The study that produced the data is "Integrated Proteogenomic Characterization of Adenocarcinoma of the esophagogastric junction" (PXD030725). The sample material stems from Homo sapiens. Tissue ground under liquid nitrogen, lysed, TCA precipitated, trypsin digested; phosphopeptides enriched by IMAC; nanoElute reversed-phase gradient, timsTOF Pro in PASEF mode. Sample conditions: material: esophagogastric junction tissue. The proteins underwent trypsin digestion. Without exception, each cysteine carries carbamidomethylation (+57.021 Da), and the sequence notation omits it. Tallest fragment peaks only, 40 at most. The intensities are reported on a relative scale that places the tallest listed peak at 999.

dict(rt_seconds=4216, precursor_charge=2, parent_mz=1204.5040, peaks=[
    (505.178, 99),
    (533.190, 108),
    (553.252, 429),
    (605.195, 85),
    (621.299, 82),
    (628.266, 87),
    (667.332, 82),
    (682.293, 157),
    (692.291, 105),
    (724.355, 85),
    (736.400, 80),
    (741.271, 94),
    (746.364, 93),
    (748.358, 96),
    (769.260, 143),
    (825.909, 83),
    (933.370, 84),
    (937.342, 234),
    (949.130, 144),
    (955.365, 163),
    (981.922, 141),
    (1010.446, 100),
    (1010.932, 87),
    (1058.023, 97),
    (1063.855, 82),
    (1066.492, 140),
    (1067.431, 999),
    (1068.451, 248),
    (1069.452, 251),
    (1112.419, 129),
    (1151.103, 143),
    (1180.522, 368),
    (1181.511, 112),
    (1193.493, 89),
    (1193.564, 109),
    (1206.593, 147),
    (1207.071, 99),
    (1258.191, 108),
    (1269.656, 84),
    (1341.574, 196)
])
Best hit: DLCGCYSVSSVLPGCAEPWNH
Estimated probability: 0.90
Could also be: n/a
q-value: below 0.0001
Protein match: Immunoglobulin heavy constant alpha 1 (IGHA1, P01876)
Observed mass: 2406.993 Da
Peptide ends: one end was not made by the enzyme
Peak assignments:
* 553.252 = y4
* 682.293 = y5 +E
* 1067.431 = y9
* 1180.522 = y10 +L
* 981.922 = y17++
* 1010.446 = y18++ +G
* 769.260 = b6
* 955.365 = b8 +SV
* 1341.574 = b12
* 937.342 = b8-H2O
* 741.271 = a6